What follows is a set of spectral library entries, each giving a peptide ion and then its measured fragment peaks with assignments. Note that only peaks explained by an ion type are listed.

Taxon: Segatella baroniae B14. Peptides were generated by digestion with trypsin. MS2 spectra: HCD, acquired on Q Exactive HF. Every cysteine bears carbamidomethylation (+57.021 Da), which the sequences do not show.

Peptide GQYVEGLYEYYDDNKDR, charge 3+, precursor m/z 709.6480
• 159.076 → 21 [internal EG-CO]
• 169.061 → 53 [b(2)-NH3]
• 175.119 → 35 [y(1)]
• 186.087 → 90 [b(2)]
• 187.071 → 13 [internal EG]
• 235.144 → 53 [internal YV-CO]
• 263.138 → 22 [internal YV]
• 286.139 → 20 [internal VEG]
• 292.129 → 14 [internal QY]
• 293.112 → 27 [internal YE]
• 300.155 → 17 [internal EGL]
• 334.175 → 12 [internal GLY]
• 349.150 → 37 [b(3)]
• 463.216 → 17 [internal EGLY]
• 515.257 → 98 [y(4)-NH3]
• 532.285 → 35 [y(4)]
• 544.736 → 15 [y(8) 2+]
• 600.249 → 13 [y(9)-H2O 2+]
• 647.309 → 39 [y(5)]
• 690.787 → 29 [y(10) 2+]
• 762.337 → 50 [y(6)]
• 775.841 → 25 [y(12) 2+]
• 831.361 → 32 [y(13)-H2O 2+]
• 840.361 → 28 [y(13) 2+]
• 889.894 → 13 [y(14) 2+]
• 1088.463 → 100 [y(8)]
• 1199.497 → 14 [y(9)-H2O]
• 1217.505 → 76 [y(9)]
• 1380.568 → 68 [y(10)]
• 1550.678 → 17 [y(12)]
Confidence in the match: 99%

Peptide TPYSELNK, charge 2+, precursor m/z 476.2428
• 70.066 → 91 [immonium P]
• 74.061 → 21 [a(1)]
• 84.045 → 10 [immonium E-H2O]
• 84.081 → 28 [immonium K-NH3]
• 86.097 → 45 [immonium L/I]
• 87.056 → 5 [immonium N]
• 129.102 → 100 [y(1)-H2O]
• 130.086 → 15 [y(1)-NH3]
• 136.076 → 36 [immonium Y]
• 147.113 → 27 [y(1)]
• 171.113 → 66 [a(2)]
• 181.097 → 5 [b(2)-H2O]
• 199.108 → 19 [b(2)]
• 217.081 → 6 [internal SE]
• 228.134 → 7 [internal LN]
• 233.129 → 24 [internal PY-CO]
• 244.130 → 7 [y(2)-NH3]
• 251.104 → 4 [internal YS]
• 261.125 → 10 [internal PY]
• 261.157 → 19 [y(2)]
• 344.161 → 4 [b(3)-H2O]
• 348.156 → 4 [internal PYS]
• 374.240 → 14 [y(3)]
• 380.144 → 6 [internal YSE]
• 416.713 → 7 [y(7)-H2O 2+]
• 425.719 → 69 [y(7) 2+]
• 467.238 → 16 [parent-H2O 2+]
• 503.284 → 6 [y(4)]
• 578.245 → 4 [b(5)]
• 590.316 → 40 [y(5)]
• 753.378 → 36 [y(6)]
• 850.430 → 6 [y(7)]
Confidence in the match: 99%

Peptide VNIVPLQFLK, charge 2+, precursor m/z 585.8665
• 84.045 → 1 [immonium Q-NH3]
• 84.081 → 3 [immonium K-NH3]
• 86.097 → 19 [immonium L/I]
• 87.056 → 2 [immonium N]
• 101.071 → 2 [immonium Q]
• 120.081 → 3 [immonium F]
• 129.103 → 5 [y(1)-H2O]
• 130.087 → 3 [y(1)-NH3]
• 147.113 → 6 [y(1)]
• 183.150 → 3 [internal PL-CO]
• 185.165 → 4 [internal IV-CO]
• 186.124 → 5 [a(2)]
• 197.092 → 11 [b(2)-NH3]
• 200.140 → 8 [internal NI-CO]
• 211.143 → 3 [internal PL]
• 213.160 → 2 [internal IV]
• 214.119 → 100 [b(2)]
• 228.134 → 7 [internal NI]
• 260.197 → 2 [y(2)]
• 276.136 → 2 [internal QF]
• 299.208 → 4 [a(3)]
• 309.191 → 1 [b(3)-H2O]
• 310.176 → 1 [b(3)-NH3]
• 327.203 → 41 [b(3)]
• 339.203 → 20 [internal PLQ]
• 373.235 → 6 [y(6) 2+]
• 389.218 → 4 [internal LQF]
• 398.279 → 2 [a(4)]
• 407.266 → 10 [y(3)]
• 426.273 → 2 [b(4)]
• 438.273 → 2 [internal VPLQ]
• 486.272 → 17 [internal PLQF]
• 517.313 → 3 [y(4)-H2O]
• 518.300 → 4 [y(4)-NH3]
• 535.326 → 8 [y(4)]
• 599.356 → 11 [internal PLQFL]
• 648.406 → 4 [y(5)]
• 728.432 → 1 [y(6)-NH3]
• 745.461 → 96 [y(6)]
• 844.530 → 29 [y(7)]
• 957.615 → 14 [y(8)]
• 1071.652 → 3 [y(9)]
Confidence in the match: 99%

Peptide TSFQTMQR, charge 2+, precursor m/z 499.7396
• 74.061 → 19 [a(1)]
• 84.045 → 7 [immonium Q-NH3]
• 101.071 → 7 [immonium Q]
• 104.053 → 2 [immonium M]
• 120.081 → 100 [immonium F]
• 158.092 → 1 [y(1)-NH3]
• 161.092 → 38 [a(2)]
• 171.076 → 7 [b(2)-H2O]
• 175.119 → 17 [y(1)]
• 189.087 → 22 [b(2)]
• 207.113 → 18 [internal SF-CO]
• 235.108 → 5 [internal SF]
• 260.106 → 2 [internal MQ]
• 276.134 → 16 [internal FQ]
• 286.151 → 7 [y(2)-NH3]
• 303.178 → 10 [y(2)]
• 318.144 → 13 [b(3)-H2O]
• 323.160 → 10 [y(5)-H2O 2+]
• 332.164 → 2 [y(5) 2+]
• 361.154 → 2 [internal QTM]
• 363.166 → 1 [internal SFQ]
• 377.181 → 2 [internal FQT]
• 396.695 → 6 [y(6)-H2O 2+]
• 397.188 → 6 [y(6)-NH3 2+]
• 405.702 → 3 [y(6) 2+]
• 417.192 → 2 [y(3)-NH3]
• 434.218 → 19 [y(3)]
• 440.212 → 2 [y(7)-H2O 2+]
• 517.256 → 3 [y(4)-H2O]
• 518.240 → 4 [y(4)-NH3]
• 535.266 → 81 [y(4)]
• 645.313 → 12 [y(5)-H2O]
• 646.300 → 24 [y(5)-NH3]
• 663.325 → 60 [y(5)]
• 792.381 → 2 [y(6)-H2O]
• 793.372 → 4 [y(6)-NH3]
• 810.393 → 43 [y(6)]
• 879.411 → 2 [y(7)-H2O]
• 897.424 → 8 [y(7)]
Confidence in the match: 99%